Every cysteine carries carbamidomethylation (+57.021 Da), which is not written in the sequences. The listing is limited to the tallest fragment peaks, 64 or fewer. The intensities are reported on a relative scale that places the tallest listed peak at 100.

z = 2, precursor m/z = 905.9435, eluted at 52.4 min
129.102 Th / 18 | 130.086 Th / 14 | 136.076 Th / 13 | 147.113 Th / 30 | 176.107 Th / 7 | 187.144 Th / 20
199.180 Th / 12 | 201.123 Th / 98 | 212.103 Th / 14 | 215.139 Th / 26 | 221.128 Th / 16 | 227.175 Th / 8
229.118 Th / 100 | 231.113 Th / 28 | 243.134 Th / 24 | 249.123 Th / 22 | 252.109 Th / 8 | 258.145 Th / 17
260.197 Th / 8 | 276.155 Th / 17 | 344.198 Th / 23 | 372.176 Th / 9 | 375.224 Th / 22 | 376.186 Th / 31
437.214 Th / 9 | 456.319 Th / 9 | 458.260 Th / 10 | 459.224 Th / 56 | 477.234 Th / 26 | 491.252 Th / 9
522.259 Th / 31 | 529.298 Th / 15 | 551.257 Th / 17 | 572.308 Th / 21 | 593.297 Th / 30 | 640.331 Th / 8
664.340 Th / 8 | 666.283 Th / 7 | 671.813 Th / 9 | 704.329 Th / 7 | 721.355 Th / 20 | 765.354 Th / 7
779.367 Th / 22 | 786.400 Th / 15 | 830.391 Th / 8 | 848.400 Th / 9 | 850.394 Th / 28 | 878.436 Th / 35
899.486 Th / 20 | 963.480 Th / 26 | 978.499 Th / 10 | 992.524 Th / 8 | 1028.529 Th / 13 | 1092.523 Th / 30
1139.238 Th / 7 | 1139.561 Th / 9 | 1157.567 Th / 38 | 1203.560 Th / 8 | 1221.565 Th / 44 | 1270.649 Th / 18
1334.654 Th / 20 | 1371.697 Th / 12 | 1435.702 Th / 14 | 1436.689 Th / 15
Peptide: DIFTLEELEQAM[Oxidation]VEK (prob. 99%)
Formula: C79H127N17O29S; Precursor error: +1.0 ppm; Backbone bonds with an ion: 13 of 14; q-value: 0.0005; Protein match: Ketoisovalerate oxidoreductase subunit VorA (VOR) (2-oxoisovalerate oxidoreductase alpha chain) (2-oxoisovalerateferredoxin reductase subunit alpha) (COPRO5265_0787, B5Y8N7); Order not shown by the fragments: D1-I2
Annotation: 129.102 (y1-H2O), 130.086 (y1-NH3), 147.113 (y1), 187.144 (int TL-CO), 201.123 (a2), 215.139 (int TL), 221.128 (int FT-CO), 229.118 (b2), 231.113 (int FT-H2O), 243.134 (int LE), 249.123 (int FT), 258.145 (y2-H2O), 276.155 (y2), 372.176 (int LEE), 375.224 (y3), 376.186 (b3), 458.260 (y4-CH4SO), 459.224 (b4-H2O), 477.234 (b4), 491.252 (int FTLE), 522.259 (y4), 529.298 (y5-CH4SO), 572.308 (b5-H2O), 593.297 (y5), 704.329 (y6-NH3), 721.355 (y6), 786.400 (y7-CH4SO), 830.391 (b7-H2O), 848.400 (b7), 850.394 (y7), 899.486 (y8-CH4SO), 963.480 (y8), 1028.529 (y9-CH4SO), 1092.523 (y9), 1157.567 (y10-CH4SO), 1203.560 (y10-H2O), 1221.565 (y10), 1270.649 (y11-CH4SO), 1334.654 (y11), 1371.697 (y12-CH4SO), 1435.702 (y12)

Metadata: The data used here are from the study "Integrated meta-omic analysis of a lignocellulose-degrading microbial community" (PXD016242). Experimental condition: organism: SEM1b microbial consortium (Ruminiclostridium thermocellum, Coprothermobacter proteolyticus, Methanothermobacter thermautotrophicus and others); material: cells from culture; medium: spruce cellulose medium; time: 13 h. Proteins were subjected to digestion with trypsin. Spectra were recorded on Q Exactive using HCD fragmentation.